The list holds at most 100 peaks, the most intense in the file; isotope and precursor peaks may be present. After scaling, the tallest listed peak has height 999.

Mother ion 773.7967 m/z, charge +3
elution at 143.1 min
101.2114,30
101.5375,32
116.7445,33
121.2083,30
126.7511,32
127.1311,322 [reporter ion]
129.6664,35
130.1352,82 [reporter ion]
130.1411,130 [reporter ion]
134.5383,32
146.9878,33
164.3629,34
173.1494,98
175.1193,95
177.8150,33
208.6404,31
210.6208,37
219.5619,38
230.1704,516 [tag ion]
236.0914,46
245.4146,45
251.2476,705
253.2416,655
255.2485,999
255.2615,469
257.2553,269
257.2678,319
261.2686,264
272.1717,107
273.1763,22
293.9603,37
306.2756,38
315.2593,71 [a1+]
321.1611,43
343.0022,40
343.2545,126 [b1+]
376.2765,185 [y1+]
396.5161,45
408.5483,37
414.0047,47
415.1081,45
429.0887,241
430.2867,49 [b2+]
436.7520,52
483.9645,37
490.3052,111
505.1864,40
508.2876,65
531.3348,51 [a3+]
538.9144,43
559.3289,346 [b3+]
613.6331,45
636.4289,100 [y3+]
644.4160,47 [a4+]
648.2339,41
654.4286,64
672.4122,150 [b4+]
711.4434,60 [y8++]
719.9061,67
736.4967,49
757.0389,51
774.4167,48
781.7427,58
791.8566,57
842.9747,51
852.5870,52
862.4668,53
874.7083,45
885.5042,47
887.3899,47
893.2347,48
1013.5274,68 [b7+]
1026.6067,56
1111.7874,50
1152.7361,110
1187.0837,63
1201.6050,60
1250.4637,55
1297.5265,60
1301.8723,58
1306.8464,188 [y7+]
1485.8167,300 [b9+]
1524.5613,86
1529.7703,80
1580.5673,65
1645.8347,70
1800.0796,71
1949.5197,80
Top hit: (tmt)-LSELPEN(deam)K(tmt)DVVFLK(tmt)
Estimated probability: 99%
Other candidates: none in contention
Modifications: a TMT 6/10/11-plex tag on the N-terminus, deamidation on N7, a TMT 6/10/11-plex tag on K8 and a TMT 6/10/11-plex tag on K14
Elemental formula: C99[13C]12H182N19[15N]3O30
Theoretical neutral mass: 2318.3706 Da
Precursor error: -1.0 ppm
Backbone bonds with an ion: 9 of 13
Measured neutral mass: 2318.368 Da

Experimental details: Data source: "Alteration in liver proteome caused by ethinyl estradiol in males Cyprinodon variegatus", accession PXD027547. The biological material was derived from Cyprinodon variegatus. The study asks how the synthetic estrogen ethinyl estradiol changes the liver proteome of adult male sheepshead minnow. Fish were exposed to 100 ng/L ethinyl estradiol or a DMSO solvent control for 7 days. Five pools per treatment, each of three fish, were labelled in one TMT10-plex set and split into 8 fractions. The sample: run type: fraction series; material: liver; sex: male; TMT mix: 5 ethinyl estradiol 100 ng/L pools and 5 solvent control (DMSO) pools; time: 7 days exposure. Enzyme: trypsin. The mass spectrometer was LTQ Orbitrap Elite.